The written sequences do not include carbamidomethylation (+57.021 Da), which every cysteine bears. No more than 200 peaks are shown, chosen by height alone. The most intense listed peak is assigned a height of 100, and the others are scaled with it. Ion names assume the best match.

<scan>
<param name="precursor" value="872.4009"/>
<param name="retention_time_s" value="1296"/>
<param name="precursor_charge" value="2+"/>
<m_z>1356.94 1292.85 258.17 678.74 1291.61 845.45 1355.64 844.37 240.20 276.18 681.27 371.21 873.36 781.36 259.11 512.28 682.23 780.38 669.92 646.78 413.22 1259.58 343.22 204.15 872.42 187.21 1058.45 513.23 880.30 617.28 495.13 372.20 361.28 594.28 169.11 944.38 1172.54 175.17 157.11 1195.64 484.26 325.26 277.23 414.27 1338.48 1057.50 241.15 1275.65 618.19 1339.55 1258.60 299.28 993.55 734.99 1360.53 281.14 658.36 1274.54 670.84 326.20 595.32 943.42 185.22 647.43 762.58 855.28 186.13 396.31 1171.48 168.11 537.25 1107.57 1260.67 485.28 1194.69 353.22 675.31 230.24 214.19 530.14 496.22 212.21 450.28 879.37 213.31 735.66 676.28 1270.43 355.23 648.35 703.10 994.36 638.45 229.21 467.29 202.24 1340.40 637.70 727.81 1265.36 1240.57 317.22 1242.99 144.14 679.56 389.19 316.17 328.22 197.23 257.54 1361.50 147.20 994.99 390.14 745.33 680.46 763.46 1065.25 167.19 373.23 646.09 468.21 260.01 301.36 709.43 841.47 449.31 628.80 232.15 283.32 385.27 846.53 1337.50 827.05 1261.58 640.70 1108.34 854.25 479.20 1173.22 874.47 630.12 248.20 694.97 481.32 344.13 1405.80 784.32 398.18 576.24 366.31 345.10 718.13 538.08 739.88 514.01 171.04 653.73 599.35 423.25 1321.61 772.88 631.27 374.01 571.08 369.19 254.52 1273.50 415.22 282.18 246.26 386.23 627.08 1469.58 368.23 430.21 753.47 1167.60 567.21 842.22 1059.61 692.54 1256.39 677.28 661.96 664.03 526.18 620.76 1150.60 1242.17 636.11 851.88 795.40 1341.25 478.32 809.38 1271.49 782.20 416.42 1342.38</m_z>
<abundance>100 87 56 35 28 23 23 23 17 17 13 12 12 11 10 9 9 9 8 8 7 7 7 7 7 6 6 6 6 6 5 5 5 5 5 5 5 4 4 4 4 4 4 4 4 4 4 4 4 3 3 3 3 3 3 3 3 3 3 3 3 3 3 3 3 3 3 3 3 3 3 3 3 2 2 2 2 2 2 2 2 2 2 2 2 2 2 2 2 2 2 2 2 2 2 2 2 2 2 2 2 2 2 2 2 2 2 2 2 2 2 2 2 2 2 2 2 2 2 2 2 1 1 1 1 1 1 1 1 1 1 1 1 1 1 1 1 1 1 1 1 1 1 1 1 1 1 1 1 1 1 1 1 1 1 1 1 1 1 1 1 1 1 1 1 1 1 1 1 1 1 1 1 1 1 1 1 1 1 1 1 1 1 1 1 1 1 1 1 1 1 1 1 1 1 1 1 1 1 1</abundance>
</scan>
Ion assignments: y5 537.25, y6 +G 594.28, y7 +S 681.27, y8 +Y 844.37, y9 +V 943.42, y10 +N 1057.50, y11 +N 1171.48, y12 +S 1258.60, y13 +P 1355.64, y13(2+) 678.74, b3 +SST 276.18, b3-H2O 258.17, b4-H2O 371.21, a4 361.28, y5 13C 538.08
Interpretation: SSTIPSNNVYSGGSM[Oxidation]AR
Confidence: near certain, 99%
PTMs: oxidation on M15
Calculated mass: 1742.7894 Da
Source protein: Serine/threonine-protein kinase MARK1 (MARK1, Q9P0L2)
Position in protein: 485-501
Observed mass: 1742.787 Da
Order not fixed by the main ion series: S1-T3, G13-R17

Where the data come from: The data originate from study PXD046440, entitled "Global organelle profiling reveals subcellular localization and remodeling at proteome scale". Species in the dataset: Homo sapiens and Human coronavirus OC43. Recorded for this sample: strain: HEK293; material: cells. Digestion: trypsin. Fragmentation was carried out by HCD, with Orbitrap Fusion Lumos as the instrument. Fragment m/z values are accurate only to about 0.5.